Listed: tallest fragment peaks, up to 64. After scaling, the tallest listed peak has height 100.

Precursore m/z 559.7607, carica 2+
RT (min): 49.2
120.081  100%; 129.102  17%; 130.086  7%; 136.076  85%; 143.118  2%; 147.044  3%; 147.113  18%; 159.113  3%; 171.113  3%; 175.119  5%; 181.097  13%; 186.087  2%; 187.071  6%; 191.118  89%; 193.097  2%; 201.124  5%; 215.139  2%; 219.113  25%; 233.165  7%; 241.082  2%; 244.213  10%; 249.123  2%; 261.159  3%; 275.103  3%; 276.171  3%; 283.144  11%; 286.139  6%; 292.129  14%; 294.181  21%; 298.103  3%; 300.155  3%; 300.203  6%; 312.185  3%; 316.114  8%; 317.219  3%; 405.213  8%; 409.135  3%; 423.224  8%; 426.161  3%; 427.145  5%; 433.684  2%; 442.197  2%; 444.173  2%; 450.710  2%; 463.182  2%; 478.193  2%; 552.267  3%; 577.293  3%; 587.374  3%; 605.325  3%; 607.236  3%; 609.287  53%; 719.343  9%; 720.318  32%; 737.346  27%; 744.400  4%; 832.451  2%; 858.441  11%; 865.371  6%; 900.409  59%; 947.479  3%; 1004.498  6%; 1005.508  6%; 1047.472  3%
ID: AFYQGEEFK
Match confidence: 0.99
Next best: n/a
Elemental formula: C53H71N11O16
Mass error: -1.1 ppm
Share of listed intensity explained: 79%
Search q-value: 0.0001
Protein match: phosphoglycerate mutase (2,3-diphosphoglycerate-independent) (EHI_050940, C4LTW4)
Organism: Entamoeba histolytica
Measured neutral mass: 1117.507 Da
Peak labels: 120.081: immonium F; 191.118: a2; 136.076: immonium Y; 900.409: y7; 609.287: y5; 720.318: y6-NH3; 737.346: y6; 219.113: b2; 294.181: y2; 147.113: y1; 129.102: y1-H2O; 292.129: int YQ; 719.343: y6-H2O; 423.224: y3; 316.114: int GEE; 405.213: y3-H2O; 130.086: y1-NH3; 187.071: int GE; 276.171: y2-H2O; 552.267: y4; 1047.472: y8; 298.103: int GEE-H2O; 450.710: y7^2; 444.173: int QGEE; 186.087: int QG; 442.197: y7-NH3^2; 463.182: int GEEF; 478.193: int YQGE
Probably mixed in: LGDLNDTLTR [z=2] - 171.113: b2; 175.119: y1; 286.139: b3; 605.325: y5; 832.451: y7; 947.479: y8; 1004.498: y9

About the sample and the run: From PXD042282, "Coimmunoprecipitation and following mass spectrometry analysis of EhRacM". Source species: Entamoeba histolytica HM-1:IMSS. Sample conditions: strain: HM-1:IMSS; material: trophozoites; genotype: HA-EhRacM overexpression; treatment: DSP crosslinking; medium: BIS medium; extract: anti-HA co-immunoprecipitation eluate. Proteins were cut into peptides with trypsin. Measured on Orbitrap Fusion Lumos.